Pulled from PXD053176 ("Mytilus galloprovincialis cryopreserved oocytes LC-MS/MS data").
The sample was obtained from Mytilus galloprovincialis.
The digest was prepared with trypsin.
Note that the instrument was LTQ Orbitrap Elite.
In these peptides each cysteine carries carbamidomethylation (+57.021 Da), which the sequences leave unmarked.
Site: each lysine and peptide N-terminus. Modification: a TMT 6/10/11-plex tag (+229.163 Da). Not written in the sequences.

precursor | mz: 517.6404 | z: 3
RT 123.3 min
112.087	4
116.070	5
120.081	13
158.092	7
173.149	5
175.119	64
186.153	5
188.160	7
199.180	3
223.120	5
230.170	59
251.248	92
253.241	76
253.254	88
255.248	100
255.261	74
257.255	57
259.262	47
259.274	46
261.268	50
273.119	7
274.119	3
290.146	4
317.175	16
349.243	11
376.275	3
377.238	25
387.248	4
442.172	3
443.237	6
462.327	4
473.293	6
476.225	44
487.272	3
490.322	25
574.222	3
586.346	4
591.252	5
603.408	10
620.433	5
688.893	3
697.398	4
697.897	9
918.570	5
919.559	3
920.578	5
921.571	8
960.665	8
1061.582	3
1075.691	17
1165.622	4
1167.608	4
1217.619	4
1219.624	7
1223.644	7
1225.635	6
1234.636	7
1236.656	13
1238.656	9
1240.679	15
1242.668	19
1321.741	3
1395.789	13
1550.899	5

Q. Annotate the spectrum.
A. imm. R-NH3 at 112.087; imm. F at 120.081; y1-NH3 at 158.092; y1 at 175.119; cleaved tag at 230.170; y2-NH3 at 273.119; y2 at 290.146; a1 at 349.243; b1 at 377.238; a2 at 462.327; y3 at 476.225; b2 at 490.322; y4-NH3 at 574.222; y4 at 591.252; b3 at 603.408; b4 at 960.665; b5 at 1075.691; precursor at 1550.899

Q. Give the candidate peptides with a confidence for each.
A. FIIKDWDR
Confidence: 0.99
Could also be: none

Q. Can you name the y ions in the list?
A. y1, y2, y3 and y4.